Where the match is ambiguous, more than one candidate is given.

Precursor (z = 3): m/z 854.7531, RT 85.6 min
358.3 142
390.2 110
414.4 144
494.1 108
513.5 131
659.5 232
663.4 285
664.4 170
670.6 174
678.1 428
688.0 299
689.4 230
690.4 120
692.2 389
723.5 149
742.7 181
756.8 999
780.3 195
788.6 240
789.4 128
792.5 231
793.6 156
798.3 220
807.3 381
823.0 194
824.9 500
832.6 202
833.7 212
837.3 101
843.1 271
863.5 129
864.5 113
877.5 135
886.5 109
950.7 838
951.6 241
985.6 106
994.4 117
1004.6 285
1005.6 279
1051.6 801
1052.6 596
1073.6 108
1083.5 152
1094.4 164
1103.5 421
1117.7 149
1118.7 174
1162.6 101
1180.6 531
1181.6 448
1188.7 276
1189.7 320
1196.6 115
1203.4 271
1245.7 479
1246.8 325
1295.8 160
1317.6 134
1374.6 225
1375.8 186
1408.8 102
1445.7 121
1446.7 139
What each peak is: 390.2 y4 | 663.4 y6 | 792.5 y7 | 863.5 y8 | 1051.6 y10 | 1180.6 y11 | 1317.6 y12 | 659.5 y12++ | 1374.6 y13 | 688.0 y13++ | 1445.7 y14 | 723.5 y14++ | 780.3 y15++ | 358.3 b1 | 689.4 b4 | 788.6 b5 | 1004.6 b7 | 1117.7 b8 | 1188.7 b9 | 1245.7 b10 | 692.2 b11++ | 756.8 b12++ | 807.3 b13++ | 950.7 b16++ | 994.4 b17++ | 1162.6 y11-H2O | 690.4 b4 isotope | 789.4 b5 isotope | 1052.6 y10 isotope | 1181.6 y11 isotope | 1246.8 b10 isotope | 1375.8 y13 isotope
Proposed sequence: (tmt)-QPYAVSELAGHQ(deam)TSAESWGTGR
How sure: 90%
Modifications: a TMT 6/10/11-plex tag on the N-terminus and deamidation on Q12 | Precursor mass error: +1.0 ppm | Intensity explained: 61% | Backbone bonds with an ion: 15 of 21 | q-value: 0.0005 | Source protein: Large ribosomal subunit protein uL4 (RPL4, P36578) | Location: 50-71 | Protein's organism: Homo sapiens | Order taken from the database: P2-A4, S6-E7, G19-R22

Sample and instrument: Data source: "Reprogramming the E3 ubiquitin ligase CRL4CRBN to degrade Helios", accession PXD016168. The biological material was derived from Homo sapiens. Sample details: run type: fraction series; strain: Jurkat; material: cells; health: T-cell acute lymphoblastic leukemia cell line; time: 4 hours; tmt channels: vehicle (DMSO) x3, ALV1 1 µM, ALV2 1 µM; fraction: 16. Protease: trypsin. Instrument: Orbitrap Fusion Lumos, CID. Fragment tolerance: 0.5 m/z.